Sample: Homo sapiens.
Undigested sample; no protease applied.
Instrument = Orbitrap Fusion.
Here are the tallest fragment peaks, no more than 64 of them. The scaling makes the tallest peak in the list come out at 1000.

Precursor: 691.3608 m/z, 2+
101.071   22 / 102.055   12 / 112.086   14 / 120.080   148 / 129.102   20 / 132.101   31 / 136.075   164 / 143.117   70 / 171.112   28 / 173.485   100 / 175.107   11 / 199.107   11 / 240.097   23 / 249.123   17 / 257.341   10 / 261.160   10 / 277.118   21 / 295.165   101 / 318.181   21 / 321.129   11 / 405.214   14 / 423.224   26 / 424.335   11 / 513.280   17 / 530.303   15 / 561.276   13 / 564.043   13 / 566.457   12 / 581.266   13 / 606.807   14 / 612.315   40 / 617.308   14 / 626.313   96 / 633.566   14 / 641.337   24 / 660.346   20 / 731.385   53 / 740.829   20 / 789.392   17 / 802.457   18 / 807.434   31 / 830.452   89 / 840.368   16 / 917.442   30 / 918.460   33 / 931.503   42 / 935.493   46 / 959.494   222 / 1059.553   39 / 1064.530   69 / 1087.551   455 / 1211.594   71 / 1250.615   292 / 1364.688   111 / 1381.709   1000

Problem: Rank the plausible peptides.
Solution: GLFEQRVEQYL (prob. 0.99)

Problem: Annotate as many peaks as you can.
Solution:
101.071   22 imm Q / 102.055   12 imm E / 112.086   14 imm R-17 / 120.080   148 imm F / 129.102   20 ? / 132.101   31 y1 / 136.075   164 imm Y / 143.117   70 a2 / 171.112   28 b2 / 173.485   100 ? / 175.107   11 ? / 199.107   11 ? / 240.097   23 ? / 249.123   17 internal-FE-28 / 257.341   10 ? / 261.160   10 internal-LF / 277.118   21 internal-FE / 295.165   101 y2 / 318.181   21 b3 / 321.129   11 ? / 405.214   14 y3-18 / 423.224   26 y3 / 424.335   11 ? / 513.280   17 internal-EQRV / 530.303   15 ? / 561.276   13 internal-FEQR / 564.043   13 ? / 566.457   12 ? / 581.266   13 ? / 606.807   14 ? / 612.315   40 ? / 617.308   14 ? / 626.313   96 ? / 633.566   14 ? / 641.337   24 ? / 660.346   20 ? / 731.385   53 b6 / 740.829   20 ? / 789.392   17 ? / 802.457   18 a7 / 807.434   31 y6 / 830.452   89 b7 / 840.368   16 ? / 917.442   30 ? / 918.460   33 y7-17 / 931.503   42 a8 / 935.493   46 y7 / 959.494   222 b8 / 1059.553   39 a9 / 1064.530   69 y8 / 1087.551   455 b9 / 1211.594   71 y9 / 1250.615   292 b10 / 1364.688   111 ? / 1381.709   1000 precursor

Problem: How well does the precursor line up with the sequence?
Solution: Theoretical m/z 691.3592; mass error +2.4 ppm.

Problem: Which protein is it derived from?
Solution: DENN domain-containing protein 2B (DENND2B, P78524), residues 1098 to 1108.

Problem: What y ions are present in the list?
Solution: y1, y2, y3, y6, y7, y8 and y9.

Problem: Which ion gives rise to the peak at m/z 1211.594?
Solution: Assignment for m/z 1211.594: y9, i.e. the last 9 residues (FEQRVEQYL), charge 1+.